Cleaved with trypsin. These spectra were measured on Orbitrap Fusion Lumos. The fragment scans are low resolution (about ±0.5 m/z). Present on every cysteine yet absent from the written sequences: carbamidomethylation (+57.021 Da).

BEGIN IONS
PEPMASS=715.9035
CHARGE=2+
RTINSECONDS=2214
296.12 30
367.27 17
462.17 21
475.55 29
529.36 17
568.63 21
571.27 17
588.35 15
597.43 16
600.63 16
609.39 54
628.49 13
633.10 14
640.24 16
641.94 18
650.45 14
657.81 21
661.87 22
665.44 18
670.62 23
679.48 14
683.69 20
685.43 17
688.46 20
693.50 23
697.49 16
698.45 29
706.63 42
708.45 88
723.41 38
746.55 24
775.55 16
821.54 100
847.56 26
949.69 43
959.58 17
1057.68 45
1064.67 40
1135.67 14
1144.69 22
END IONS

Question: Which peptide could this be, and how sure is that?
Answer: (-17.03)-QALADKLVFSTVR - near certain

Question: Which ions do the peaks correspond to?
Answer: {"296.12": "b3", "367.27": "b4", "462.17": "y4", "475.55": "y8++", "568.63": "y10++", "609.39": "y5", "706.63": "prec-H2O++", "708.45": "y6", "723.41": "b7", "821.54": "y7", "949.69": "y8", "1064.67": "y9", "1135.67": "y10"}

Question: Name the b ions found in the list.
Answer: b3, b4 and b7.

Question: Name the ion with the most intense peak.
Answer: It is y7 at m/z 821.54: the last 7 residues (LVFSTVR), charge 1+.

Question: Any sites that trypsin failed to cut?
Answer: missed=1; after K6.